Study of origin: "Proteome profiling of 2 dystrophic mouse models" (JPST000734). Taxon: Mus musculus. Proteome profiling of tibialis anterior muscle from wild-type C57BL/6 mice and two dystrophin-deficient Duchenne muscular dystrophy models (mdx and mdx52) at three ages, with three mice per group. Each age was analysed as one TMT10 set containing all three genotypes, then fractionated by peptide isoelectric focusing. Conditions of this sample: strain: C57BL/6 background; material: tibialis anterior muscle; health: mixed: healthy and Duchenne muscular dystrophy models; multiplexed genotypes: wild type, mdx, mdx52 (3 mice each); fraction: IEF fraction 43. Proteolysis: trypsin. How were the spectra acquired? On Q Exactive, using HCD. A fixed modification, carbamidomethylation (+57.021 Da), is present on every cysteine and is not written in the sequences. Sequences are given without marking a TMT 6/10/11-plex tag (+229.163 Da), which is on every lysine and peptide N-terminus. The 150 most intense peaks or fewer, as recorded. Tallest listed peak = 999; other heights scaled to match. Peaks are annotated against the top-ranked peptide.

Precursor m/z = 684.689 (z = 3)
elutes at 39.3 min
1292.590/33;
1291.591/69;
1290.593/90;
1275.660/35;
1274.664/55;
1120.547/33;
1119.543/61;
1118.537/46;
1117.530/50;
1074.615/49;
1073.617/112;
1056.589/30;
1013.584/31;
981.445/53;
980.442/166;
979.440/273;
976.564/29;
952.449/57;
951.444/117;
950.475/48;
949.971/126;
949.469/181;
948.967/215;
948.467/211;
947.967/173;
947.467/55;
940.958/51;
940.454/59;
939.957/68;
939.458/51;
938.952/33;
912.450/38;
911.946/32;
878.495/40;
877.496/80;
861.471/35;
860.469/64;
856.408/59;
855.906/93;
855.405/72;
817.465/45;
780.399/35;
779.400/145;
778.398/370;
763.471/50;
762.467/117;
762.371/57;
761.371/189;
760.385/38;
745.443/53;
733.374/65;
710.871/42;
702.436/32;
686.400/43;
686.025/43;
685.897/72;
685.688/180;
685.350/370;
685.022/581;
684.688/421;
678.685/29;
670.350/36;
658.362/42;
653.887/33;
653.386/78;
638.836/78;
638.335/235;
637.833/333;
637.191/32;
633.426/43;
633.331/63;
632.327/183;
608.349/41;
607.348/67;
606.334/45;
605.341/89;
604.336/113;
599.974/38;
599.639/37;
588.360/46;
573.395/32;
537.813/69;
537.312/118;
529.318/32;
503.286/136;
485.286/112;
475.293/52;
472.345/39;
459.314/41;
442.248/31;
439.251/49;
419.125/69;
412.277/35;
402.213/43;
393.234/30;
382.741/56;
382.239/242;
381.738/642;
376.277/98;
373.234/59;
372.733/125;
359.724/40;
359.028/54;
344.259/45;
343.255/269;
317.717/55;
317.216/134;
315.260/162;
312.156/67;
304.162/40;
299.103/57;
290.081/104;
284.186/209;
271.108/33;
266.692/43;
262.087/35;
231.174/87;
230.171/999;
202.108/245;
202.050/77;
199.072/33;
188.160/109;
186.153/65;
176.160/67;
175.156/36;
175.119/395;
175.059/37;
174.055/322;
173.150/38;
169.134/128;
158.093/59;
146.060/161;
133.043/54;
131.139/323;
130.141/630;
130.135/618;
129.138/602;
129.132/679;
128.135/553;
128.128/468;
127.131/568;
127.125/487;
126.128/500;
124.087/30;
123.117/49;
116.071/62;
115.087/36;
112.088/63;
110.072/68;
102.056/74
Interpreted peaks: 175.119 [y1], 266.692 [y2^2+], 633.426 [y3], 317.216 [y3^2+], 762.467 [y4], 381.738 [y4^2+], 877.496 [y5], 439.251 [y5^2+], 976.564 [y6], 1073.617 [y7], 537.312 [y7^2+], 710.871 [y9^2+], 855.405 [y11^2+], 343.255 [b1], 503.286 [b2], 632.327 [b3], 761.371 [b4], 979.440 [b5], 1290.593 [b8], 158.093 [y1-NH3], 745.443 [y4-NH3], 372.733 [y4-H2O^2+], 860.469 [y5-NH3], 1056.589 [y7-NH3], 1274.664 [y8-NH3], 637.833 [y8-NH3^2+], 315.260 [a1], 475.293 [a2], 604.336 [a3], 733.374 [a4], 951.444 [a5], 678.685 [prec-H2O^3+], 684.688 [prec^3+], 262.087 [int(CE-CO)], 290.081 [int(CE)], 312.156 [int(PVD)], 419.125 [int(CEE)], 459.314 [int(TK)], 588.360 [int(ETK)], 637.191 [int(CEEW(diox))], 102.056 [E immonium], 112.088 [R-NH3 immonium], 133.043 [C(cam) immonium], 230.171 [tag ion], 126.128 [reporter], 127.125 [reporter], 127.131 [reporter], 128.128 [reporter], 128.135 [reporter], 129.132 [reporter], 129.138 [reporter], 130.135 [reporter], 130.141 [reporter], 131.139 [reporter], 231.174 [tag ion iso1], 317.717 [y3^2+ iso1], 344.259 [b1 iso1], 373.234 [y4-H2O^2+ iso1], 382.239 [y4^2+ iso1], 382.741 [y4^2+ iso2], 537.813 [y7^2+ iso1], 605.341 [a3 iso1], 633.331 [b3 iso1], 638.335 [y8-NH3^2+ iso1], 638.836 [y8-NH3^2+ iso2], 685.022 [prec^3+ iso1], 762.371 [b4 iso1], 763.471 [y4 iso1], 855.906 [y11^2+ iso1], 856.408 [y11^2+ iso2], 861.471 [y5-NH3 iso1], 878.495 [y5 iso1], 952.449 [a5 iso1], 980.442 [b5 iso1], 981.445 [b5 iso2], 1074.615 [y7 iso1], 1275.660 [y8-NH3 iso1], 1291.591 [b8 iso1], 1292.590 [b8 iso2]
Leading candidate: LCEEW(diox)PVDETKR - 0.90
Intensity explained: 71%; Species: Mus musculus; Stretches of unproven order: none